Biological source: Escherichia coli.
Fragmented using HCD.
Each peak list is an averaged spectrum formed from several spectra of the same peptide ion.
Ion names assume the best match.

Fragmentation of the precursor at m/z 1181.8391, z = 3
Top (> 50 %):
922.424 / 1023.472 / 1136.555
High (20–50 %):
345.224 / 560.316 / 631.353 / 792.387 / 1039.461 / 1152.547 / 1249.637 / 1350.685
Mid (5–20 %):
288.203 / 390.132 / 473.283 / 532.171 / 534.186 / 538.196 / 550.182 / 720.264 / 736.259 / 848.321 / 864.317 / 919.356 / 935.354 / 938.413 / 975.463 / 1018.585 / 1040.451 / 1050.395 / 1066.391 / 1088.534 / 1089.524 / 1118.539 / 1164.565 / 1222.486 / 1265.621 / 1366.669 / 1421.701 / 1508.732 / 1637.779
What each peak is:
288.203 y2
345.224 y3
473.283 y4
560.316 y5
631.353 y6
922.424 y8
1023.472 y9
1136.555 y10
1249.637 y11
1350.685 y12
1637.779 y15
550.182 b5
736.259 b6
864.317 b7
935.354 b8
1066.391 b9
1222.486 b11
1118.539 y10-H2O
532.171 b5-H2O
538.196 internal MNYE
Match: GSM[Oxidation]EEWQAMGVMNYEM[Oxidation]ESATLLTMC[Carbamidomethyl]ASQGLR, 45%; else GSM[Oxidation]EEWQAMGVM[Oxidation]NYEMESATLLTMC[Carbamidomethyl]ASQGLR, 45%
Too few site-determining ions to place the modification firmly.
Source protein: Uridine phosphorylase (udp, P12758) | Location: 182-212 | Protein's organism: Escherichia coli